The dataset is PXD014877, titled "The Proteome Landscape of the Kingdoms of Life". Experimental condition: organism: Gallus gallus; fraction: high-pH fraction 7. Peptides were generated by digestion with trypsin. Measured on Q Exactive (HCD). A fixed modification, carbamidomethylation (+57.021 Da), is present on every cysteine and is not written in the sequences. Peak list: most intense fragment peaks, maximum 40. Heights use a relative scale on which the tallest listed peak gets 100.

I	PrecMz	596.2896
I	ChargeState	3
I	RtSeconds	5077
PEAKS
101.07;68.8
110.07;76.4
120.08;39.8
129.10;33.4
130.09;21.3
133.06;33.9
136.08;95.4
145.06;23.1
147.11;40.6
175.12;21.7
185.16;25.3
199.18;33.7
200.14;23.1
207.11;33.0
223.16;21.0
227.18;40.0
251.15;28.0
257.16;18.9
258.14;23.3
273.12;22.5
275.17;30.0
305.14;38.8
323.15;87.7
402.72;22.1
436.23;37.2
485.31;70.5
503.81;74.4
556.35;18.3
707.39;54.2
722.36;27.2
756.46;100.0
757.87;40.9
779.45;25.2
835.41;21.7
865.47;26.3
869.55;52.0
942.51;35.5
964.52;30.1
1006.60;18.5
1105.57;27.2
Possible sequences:
1) SGQASGGHYYSYIIQR - 0.90
Molecular formula: C79H115N23O25
Share of listed intensity explained: 30%
Peptide ends: one end was not made by the enzyme
Peak identities: 101.07 -> immonium Q; 110.07 -> immonium H; 136.08 -> immonium Y; 145.06 -> b2; 175.12 -> y1; 273.12 -> b3; 722.36 -> y12++; 757.87 -> y13++; 779.45 -> y6; 942.51 -> y7; 1105.57 -> y8